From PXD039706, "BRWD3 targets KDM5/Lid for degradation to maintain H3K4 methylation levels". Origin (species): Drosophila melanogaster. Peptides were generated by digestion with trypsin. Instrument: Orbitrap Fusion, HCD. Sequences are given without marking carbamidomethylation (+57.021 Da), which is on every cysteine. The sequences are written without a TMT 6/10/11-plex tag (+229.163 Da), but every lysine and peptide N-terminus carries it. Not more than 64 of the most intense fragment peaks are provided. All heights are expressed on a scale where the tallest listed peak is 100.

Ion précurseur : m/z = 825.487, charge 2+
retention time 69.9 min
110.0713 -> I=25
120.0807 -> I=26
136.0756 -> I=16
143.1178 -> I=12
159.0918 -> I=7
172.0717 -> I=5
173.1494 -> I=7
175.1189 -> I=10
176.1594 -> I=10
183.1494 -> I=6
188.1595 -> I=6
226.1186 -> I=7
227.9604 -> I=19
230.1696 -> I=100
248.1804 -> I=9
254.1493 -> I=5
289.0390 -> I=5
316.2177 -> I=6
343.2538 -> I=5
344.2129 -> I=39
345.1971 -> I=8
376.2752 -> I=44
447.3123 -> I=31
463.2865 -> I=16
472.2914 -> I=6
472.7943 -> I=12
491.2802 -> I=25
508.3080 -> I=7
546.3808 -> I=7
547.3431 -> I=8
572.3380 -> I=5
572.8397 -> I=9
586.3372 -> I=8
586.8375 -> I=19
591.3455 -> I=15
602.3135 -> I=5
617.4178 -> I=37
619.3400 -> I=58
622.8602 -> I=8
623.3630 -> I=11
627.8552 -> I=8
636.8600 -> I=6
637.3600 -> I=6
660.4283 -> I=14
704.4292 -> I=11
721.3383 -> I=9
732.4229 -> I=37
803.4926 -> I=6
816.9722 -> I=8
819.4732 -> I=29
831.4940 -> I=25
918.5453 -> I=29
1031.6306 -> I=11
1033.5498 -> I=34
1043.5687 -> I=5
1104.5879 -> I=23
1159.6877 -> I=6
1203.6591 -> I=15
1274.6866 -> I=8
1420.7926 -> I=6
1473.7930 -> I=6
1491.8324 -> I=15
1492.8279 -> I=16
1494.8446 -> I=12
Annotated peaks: 120.0807 -> imm. F; 230.1696 -> whole tag; 316.2177 -> a1; 344.2129 -> b1; 376.2752 -> y1; 447.3123 -> y2; 463.2865 -> a2; 491.2802 -> b2; 546.3808 -> y3; 591.3455 -> a3; 602.3135 -> b3-NH3; 617.4178 -> y4; 619.3400 -> b3; 704.4292 -> a4; 732.4229 -> b4; 803.4926 -> a5; 816.9722 -> precursor-NH3²⁺; 819.4732 -> y6; 831.4940 -> b5; 918.5453 -> y7; 1031.6306 -> y8; 1033.5498 -> b7; 1104.5879 -> b8; 1159.6877 -> y9; 1203.6591 -> b9; 1274.6866 -> b10
Candidate: NFQLVSDAVAK
Match confidence: near certain, 99%
Mods: only the fixed ones; Molecular formula: C69[13C]8H126N16[15N]2O21; Theoretical neutral mass: 1648.9554 Da; Cleavages seen: 9 of 10; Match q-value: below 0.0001